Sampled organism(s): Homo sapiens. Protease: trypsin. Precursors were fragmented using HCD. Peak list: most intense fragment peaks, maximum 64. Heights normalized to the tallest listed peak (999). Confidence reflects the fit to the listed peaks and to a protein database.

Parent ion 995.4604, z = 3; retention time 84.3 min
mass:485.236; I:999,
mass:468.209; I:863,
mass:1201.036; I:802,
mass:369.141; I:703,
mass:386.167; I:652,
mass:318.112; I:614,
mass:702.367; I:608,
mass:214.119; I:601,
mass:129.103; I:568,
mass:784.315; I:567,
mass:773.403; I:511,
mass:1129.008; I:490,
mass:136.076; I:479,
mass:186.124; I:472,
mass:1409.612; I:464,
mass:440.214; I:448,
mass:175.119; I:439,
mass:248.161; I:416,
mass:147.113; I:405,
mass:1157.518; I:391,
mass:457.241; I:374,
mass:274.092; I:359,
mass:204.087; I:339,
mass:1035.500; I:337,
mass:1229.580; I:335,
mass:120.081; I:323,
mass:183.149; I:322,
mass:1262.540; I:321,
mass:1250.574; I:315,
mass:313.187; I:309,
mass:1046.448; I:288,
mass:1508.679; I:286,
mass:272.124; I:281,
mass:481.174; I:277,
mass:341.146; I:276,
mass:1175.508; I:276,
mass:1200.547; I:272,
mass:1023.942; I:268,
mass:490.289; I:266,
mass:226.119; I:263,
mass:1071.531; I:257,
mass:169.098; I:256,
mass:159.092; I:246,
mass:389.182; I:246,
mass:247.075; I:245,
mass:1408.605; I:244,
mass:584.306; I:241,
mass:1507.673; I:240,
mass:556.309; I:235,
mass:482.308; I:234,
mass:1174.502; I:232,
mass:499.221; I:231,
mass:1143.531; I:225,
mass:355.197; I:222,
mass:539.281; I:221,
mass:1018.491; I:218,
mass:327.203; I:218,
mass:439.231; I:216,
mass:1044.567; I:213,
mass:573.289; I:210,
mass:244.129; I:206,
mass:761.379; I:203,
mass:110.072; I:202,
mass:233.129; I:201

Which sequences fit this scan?
- N[Deamidated]GVNVVSGPIFDYNYDGHFDAPDEITK - high

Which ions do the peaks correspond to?
110.072 = Imm-H, 120.081 = Imm-F, 129.103 = y1-H2O, 136.076 = Imm-Y, 147.113 = y1, 169.098 = int. AP, 186.124 = int. VN-CO, 214.119 = int. VN, 244.129 = a3, 248.161 = y2, 272.124 = b3, 313.187 = int. VNV, 355.197 = int. SGPI, 369.141 = b4-NH3, 386.167 = b4, 457.241 = a5, 468.209 = b5-NH3, 485.236 = b5, 490.289 = y4, 556.309 = a6, 584.306 = b6, 702.367 = y6, 773.403 = y7, 1023.942 = y17++, 1035.500 = y9, 1129.008 = y19++, 1157.518 = y20++, 1201.036 = y21++, 1229.580 = y11, 1250.574 = y22++, 1507.673 = y13, 1508.679 = y13 iso1

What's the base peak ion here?
The annotation at m/z 485.236 is b5, which stands for the first 5 residues (NGVNV), charge 1+.

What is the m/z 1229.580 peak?
The peak at m/z 1229.580 is assigned to y11, which represents the last 11 residues (GHFDAPDEITK), charge 1+.